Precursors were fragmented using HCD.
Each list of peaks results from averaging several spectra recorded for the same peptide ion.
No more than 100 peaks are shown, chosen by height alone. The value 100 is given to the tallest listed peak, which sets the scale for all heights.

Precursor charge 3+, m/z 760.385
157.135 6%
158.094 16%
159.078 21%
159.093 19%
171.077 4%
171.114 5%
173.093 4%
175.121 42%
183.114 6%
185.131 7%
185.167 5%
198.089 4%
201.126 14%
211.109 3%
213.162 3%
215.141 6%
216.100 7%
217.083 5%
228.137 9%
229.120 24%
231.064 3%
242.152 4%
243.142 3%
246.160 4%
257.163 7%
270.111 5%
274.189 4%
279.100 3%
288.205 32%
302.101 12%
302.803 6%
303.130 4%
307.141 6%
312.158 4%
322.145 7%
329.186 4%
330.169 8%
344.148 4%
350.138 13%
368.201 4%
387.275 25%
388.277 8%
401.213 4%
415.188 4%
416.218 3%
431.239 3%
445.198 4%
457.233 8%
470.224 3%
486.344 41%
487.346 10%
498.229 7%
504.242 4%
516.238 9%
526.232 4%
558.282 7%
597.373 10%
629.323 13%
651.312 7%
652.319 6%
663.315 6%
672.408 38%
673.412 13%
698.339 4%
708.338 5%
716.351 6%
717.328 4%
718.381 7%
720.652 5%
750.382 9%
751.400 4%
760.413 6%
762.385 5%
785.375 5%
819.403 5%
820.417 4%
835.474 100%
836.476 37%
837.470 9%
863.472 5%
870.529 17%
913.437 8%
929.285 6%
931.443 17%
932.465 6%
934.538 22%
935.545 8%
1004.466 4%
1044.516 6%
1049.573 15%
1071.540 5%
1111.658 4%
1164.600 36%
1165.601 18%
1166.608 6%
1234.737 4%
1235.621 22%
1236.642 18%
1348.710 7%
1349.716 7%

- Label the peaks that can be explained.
  175.121,y1
288.205,y2
387.275,y3
486.344,y4
672.408,y5
835.474,y6
934.538,y7
1049.573,y8
1164.600,y9
1348.710,y11
229.120,b2
457.233,b4
558.282,b5
629.323,b6
716.351,b7
931.443,b9
158.094,y1-NH3
211.109,b2-H2O
698.339,b7-H2O
785.375,b8-H2O
913.437,b9-H2O
201.126,a2
157.135,int(LA-CO)
159.078,int(AS)
173.093,int(TA)
185.131,int(LA)
185.167,int(VL-CO)
198.089,int(SQ-H2O)
213.162,int(VL)
216.100,int(SQ)
217.083,int(DT)
231.064,int(DD)
242.152,int(QL)
302.101,int(ADD)
303.130,int(SSQ)
312.158,int(LDT-H2O)
322.145,int(YE[+57.0215]-CO)
329.186,int(SQL)
330.169,int(LDT)
344.148,int(DLD)
350.138,int(YE[+57.0215])
415.188,int(LADD)
416.218,int(SSQL)
445.198,int(DLDT)
388.277,y3 M+1
487.346,y4 M+1
673.412,y5 M+1
836.476,y6 M+1
837.470,y6 M+2
935.545,y7 M+1
1165.601,y9 M+1
1166.608,y9 M+2
1349.716,y11 M+1

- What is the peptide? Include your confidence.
  LDLDTASSQLADDVYE[+57.0215]VVLR - 99%

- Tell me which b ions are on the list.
  b2, b4, b5, b6, b7 and b9.

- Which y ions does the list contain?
  y1, y2, y3, y4, y5, y6, y7, y8, y9 and y11.

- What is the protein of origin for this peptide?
  Protein-export protein SecB (secB, P0AG86), residues 42 to 61.